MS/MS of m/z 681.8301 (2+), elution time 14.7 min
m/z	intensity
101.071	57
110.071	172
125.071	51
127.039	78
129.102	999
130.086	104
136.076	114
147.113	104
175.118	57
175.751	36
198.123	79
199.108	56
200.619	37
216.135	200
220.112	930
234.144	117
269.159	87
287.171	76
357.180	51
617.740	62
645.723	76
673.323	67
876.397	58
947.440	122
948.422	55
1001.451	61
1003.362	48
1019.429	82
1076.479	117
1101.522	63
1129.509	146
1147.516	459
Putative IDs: {"SKAEAESLYQSK with a sodium ion in place of a proton (+21.982 Da) (unlocalised)": "90%"}
Measured neutral mass: 1361.646 Da
Fragment assignments: 129.102 = y1-H2O, 1147.516 = y10, 216.135 = b2, 1129.509 = b10, 947.440 = y8, 1076.479 = y9, 234.144 = y2, 136.076 = immonium Y, 147.113 = y1, 130.086 = y1-NH3, 269.159 = b3-H2O, 198.123 = b2-H2O, 287.171 = b3, 673.323 = prec-NH3^2, 1001.451 = b9, 876.397 = y7, 101.071 = immonium Q, 199.108 = b2-NH3

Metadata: Sample organism: Plasmodium falciparum 3D7. Sample details: material: asexual blood-stage parasites (saponin-isolated); genotype: PfCullin-2-cDDHA knock-in (HA-tagged); treatment: bait PfCullin-2-HA; extract: anti-HA immunoprecipitate. Enzymatic digestion was performed using trypsin. Mass spectrometer: Q Exactive HF. Fragmentation method: HCD.